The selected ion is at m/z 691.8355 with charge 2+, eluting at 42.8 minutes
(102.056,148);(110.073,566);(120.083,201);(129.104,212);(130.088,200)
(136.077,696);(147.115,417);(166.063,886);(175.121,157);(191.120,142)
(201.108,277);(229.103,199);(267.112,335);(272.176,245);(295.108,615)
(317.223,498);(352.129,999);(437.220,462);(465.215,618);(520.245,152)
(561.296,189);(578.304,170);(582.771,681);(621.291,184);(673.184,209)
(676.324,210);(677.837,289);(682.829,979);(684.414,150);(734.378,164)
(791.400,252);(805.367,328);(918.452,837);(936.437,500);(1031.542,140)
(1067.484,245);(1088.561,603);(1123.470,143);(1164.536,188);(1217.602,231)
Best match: (+27.99)-HEGILEDEDGIK
Certainty: highly likely, 90%
Other contenders: n/a
Monoisotopic mass: 1381.6361 Da
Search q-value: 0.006
Protein's organism: Leuconostoc gelidum
Neutral mass: 1381.656 Da
Stretches of unproven order: E8-D9
Annotation: [(102.056, "Imm-E"), (110.073, "Imm-H"), (129.104, "y(1)-H2O"), (130.088, "y(1)-NH3"), (147.115, "y(1)"), (166.063, "b(1)"), (267.112, "a(2)"), (295.108, "b(2)"), (317.223, "y(3)"), (352.129, "b(3)"), (437.220, "a(4)"), (465.215, "b(4)"), (561.296, "y(5)"), (578.304, "b(5)"), (676.324, "y(6)"), (682.829, "precursor-H2O 2+"), (805.367, "y(7)"), (918.452, "y(8)"), (1031.542, "y(9)"), (1088.561, "y(10)"), (1123.470, "b(10)"), (1217.602, "y(11)")]

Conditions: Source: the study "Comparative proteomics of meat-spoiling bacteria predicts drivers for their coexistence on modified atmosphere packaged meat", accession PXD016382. Sample details: material: bacterial cells; medium: meat simulation medium; time: exponential growth phase. Digest: trypsin. Spectra from Q Exactive HF-X, fragmentation method HCD.